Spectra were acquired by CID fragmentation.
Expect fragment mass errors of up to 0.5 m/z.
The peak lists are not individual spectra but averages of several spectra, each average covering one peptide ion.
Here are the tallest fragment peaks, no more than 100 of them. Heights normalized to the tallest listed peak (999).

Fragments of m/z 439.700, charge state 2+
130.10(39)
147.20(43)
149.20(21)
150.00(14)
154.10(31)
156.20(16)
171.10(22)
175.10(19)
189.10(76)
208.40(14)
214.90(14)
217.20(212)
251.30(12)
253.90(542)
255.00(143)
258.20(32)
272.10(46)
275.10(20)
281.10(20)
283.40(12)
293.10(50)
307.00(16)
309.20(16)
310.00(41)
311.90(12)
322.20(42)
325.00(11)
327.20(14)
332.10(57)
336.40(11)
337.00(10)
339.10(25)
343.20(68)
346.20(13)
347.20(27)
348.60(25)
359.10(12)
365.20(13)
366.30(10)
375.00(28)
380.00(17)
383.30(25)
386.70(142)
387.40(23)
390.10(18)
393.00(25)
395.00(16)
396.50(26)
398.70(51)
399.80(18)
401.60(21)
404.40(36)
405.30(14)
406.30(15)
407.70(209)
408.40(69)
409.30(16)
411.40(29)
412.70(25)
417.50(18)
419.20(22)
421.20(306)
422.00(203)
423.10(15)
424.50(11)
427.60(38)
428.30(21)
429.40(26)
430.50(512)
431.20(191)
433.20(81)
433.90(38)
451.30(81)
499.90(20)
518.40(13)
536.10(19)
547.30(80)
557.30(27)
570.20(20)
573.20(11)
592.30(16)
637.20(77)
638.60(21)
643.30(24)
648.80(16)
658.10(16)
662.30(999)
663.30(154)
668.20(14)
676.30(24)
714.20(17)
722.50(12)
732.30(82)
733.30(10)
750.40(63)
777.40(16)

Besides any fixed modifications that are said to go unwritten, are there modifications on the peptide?
Yes, record oxidation on M5.

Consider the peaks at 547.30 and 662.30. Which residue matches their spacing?
The gap equals 115.00 and corresponds to aspartate (D), which has a residue mass of 115.03.

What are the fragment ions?
147.20 y1, 343.20 y3, 547.30 y5, 662.30 y6, 217.20 b2, 332.10 b3, 732.30 b7, 130.10 y1-17, 189.10 a2, 430.50 precursor-18(2+), 663.30 y6+i, 733.30 b7+i

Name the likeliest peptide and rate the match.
{"SEDGM(+15.99)PVK": "95%"}

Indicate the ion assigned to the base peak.
m/z 662.30: y6, the last 6 residues (DGMPVK), charge 1+.

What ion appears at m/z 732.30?
m/z 732.30 represents b7, namely the first 7 residues (SEDGMPV), charge 1+.

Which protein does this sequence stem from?
N-terminal acetyltransferase A complex subunit nat1 (nat1, O74985), residues 635 to 642.

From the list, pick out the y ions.
y1, y3, y5 and y6.